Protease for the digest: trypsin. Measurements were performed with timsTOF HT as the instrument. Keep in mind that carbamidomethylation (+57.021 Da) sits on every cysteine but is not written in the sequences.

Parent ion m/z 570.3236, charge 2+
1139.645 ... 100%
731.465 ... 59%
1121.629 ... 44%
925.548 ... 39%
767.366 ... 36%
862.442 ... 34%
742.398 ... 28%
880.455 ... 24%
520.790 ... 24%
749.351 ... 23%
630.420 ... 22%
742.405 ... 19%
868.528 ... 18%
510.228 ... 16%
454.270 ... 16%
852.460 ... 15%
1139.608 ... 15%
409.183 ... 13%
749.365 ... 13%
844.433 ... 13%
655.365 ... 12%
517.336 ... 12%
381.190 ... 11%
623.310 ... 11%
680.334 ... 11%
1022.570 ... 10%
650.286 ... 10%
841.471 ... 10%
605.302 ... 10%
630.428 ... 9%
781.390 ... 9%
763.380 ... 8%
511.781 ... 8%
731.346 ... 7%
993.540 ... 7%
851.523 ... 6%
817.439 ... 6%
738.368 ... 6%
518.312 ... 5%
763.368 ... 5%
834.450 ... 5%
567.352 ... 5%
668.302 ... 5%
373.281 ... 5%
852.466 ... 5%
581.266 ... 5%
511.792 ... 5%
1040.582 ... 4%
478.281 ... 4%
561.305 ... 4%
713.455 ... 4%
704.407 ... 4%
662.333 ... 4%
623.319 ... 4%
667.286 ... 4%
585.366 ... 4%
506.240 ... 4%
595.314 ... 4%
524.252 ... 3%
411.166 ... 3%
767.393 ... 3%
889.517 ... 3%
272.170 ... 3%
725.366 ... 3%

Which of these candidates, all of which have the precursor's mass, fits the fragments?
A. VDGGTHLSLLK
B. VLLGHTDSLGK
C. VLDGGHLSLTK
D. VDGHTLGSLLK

D, which is VDGHTLGSLLK.

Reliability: 0.99
Peak annotations:
prec 1139.645
y7 731.465
y9 925.548
b8 767.366
b9-H2O 862.442
b9 880.455
y10++ 520.790
b8-H2O 749.351
y6 630.420
y8 868.528
b5 510.228
y9-H2O++ 454.270
a9 852.460
b4 409.183
y5 517.336
a4 381.190
b6 623.310
b7 680.334
y10-H2O 1022.570
b6-H2O 605.302
y10-H2O++ 511.781
b10 993.540
y3 373.281
y10 1040.582
y7-H2O 713.455
b7-H2O 662.333
internal DGHT 411.166